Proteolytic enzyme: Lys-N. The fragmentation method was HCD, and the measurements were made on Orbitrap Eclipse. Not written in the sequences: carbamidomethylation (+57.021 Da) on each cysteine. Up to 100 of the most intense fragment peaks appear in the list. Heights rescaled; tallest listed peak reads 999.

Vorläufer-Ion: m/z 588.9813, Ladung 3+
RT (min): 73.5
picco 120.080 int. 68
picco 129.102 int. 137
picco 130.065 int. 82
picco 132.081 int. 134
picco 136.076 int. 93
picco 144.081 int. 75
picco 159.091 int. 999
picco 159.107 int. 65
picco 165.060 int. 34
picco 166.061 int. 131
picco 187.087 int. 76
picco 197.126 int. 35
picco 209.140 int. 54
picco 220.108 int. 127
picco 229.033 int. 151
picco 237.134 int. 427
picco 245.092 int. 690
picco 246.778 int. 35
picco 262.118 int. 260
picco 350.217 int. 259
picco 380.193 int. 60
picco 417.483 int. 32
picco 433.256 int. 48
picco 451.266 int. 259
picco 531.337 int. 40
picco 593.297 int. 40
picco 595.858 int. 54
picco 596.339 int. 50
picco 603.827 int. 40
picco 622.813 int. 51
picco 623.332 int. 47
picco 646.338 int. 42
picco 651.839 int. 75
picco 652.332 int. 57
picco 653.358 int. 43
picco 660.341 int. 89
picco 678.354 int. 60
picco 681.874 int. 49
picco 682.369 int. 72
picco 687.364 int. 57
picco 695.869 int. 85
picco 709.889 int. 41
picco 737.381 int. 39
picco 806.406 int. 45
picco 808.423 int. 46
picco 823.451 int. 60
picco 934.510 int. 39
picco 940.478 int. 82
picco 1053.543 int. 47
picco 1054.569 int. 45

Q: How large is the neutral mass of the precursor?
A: It is 1763.922 Da, since (m/z − 1.00728) × 3 gives that value.

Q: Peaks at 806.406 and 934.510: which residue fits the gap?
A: Gap: 128.104 | Match: lysine (K) | Residue mass: 128.095

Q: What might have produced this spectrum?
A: VHLTPEEKTAVNALWG
How sure: secure

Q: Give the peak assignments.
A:
W immonium	159.091
b2	237.134
y2	262.118
b4	451.266
b3	350.217
b12++	660.341
b13++	695.869
b12-NH3++	651.839
b13-NH3++	687.364
a2	209.140
b4-H2O	433.256
b7	806.406
b8	934.510

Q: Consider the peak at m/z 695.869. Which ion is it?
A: Peak m/z 695.869 -> b13++: the first 13 residues (VHLTPEEKTAVNA), charge 2+.

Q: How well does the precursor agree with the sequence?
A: Computed m/z 588.9808, giving +0.8 ppm error.

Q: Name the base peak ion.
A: It is W immonium at m/z 159.091: the immonium ion of tryptophan.

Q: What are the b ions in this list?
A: b2, b3, b4, b7, b8, b12 and b13.